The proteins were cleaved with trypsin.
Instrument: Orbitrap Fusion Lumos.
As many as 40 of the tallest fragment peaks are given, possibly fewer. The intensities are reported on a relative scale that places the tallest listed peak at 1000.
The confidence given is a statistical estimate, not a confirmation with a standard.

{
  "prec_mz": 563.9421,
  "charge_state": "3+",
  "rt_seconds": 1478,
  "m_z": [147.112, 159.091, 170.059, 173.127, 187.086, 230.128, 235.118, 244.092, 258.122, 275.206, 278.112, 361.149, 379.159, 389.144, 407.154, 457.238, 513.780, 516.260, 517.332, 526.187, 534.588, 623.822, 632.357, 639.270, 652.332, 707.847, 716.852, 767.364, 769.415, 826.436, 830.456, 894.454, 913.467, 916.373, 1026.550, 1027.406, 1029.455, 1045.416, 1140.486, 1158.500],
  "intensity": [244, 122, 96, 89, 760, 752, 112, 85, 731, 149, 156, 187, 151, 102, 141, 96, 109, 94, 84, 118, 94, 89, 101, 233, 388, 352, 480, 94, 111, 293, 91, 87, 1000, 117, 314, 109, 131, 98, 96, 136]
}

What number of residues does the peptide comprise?
15 residues long.

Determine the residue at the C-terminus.
Lysine [K].

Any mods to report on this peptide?
No, nothing to report.

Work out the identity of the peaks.
913.467 y8, 230.128 a2, 258.122 b2, 716.852 y13^2, 652.332 y12^2, 707.847 y13-18^2, 1026.550 y9, 826.436 y7, 147.112 y1, 278.112 internal GGY, 275.206 y2, 407.154 internal EGGY, 159.091 immonium W, 769.415 y6, 513.780 y9^2, 632.357 y5, 457.238 y8^2, 623.822 y11^2, 244.092 internal EGG, 517.332 y4

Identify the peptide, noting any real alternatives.
AWEGGYISGHDEIKK - 99%